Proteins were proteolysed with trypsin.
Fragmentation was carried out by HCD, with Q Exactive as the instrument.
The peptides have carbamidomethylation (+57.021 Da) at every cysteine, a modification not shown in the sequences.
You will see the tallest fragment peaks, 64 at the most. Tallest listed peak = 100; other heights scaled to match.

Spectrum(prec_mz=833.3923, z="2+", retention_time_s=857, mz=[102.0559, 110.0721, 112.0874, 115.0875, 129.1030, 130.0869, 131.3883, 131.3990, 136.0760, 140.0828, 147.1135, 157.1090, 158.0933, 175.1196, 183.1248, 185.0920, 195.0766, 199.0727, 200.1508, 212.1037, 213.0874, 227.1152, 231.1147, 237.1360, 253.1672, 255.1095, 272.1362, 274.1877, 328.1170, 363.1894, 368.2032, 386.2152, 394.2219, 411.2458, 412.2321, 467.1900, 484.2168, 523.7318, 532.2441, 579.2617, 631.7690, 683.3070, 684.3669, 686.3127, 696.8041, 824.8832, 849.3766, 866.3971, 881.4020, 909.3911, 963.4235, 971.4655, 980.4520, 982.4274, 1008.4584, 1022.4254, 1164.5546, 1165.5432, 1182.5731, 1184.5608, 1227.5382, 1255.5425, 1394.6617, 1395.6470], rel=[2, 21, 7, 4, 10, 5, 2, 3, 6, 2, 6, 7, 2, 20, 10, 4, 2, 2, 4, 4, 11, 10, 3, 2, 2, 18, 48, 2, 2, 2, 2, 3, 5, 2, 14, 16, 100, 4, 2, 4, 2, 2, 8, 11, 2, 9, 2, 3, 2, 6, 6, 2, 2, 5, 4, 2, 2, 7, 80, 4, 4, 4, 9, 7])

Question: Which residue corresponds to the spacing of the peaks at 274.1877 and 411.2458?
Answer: gap=137.0581; residue=histidine (H); residue mass=137.0589

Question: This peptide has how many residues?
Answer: The peptide is 14 residues long.

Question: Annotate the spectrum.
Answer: 175.12 [y1 +R], 274.19 [y2 +V], 411.25 [y3 +H], 684.37 [y5 +CL], 1182.57 [y10], 1394.66 [y12 +PD], 272.14 [b2 +RD], 484.22 [b4 +PD], 982.43 [b9], 1255.54 [b11 +CL], 696.80 [b12²⁺ +H], 157.11 [y1-H2O], 158.09 [y1-NH3], 394.22 [y3-NH3], 1164.55 [y10-H2O], 1165.54 [y10-NH3], 255.11 [b2-NH3], 467.19 [b4-NH3], 824.88 [p-NH3²⁺], 185.09 [int DP-CO], 212.10 [int PN], 213.09 [int DP], 237.14 [int HV], 328.12 [int DPD], 102.06 [imm E], 110.07 [imm H], 112.09 [imm R-NH3]

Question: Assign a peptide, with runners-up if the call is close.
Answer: RDPDPNSAECLHVR - secure

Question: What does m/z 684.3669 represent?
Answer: m/z 684.3669 is labelled y5, which refers to the last 5 residues (CLHVR), charge 1+.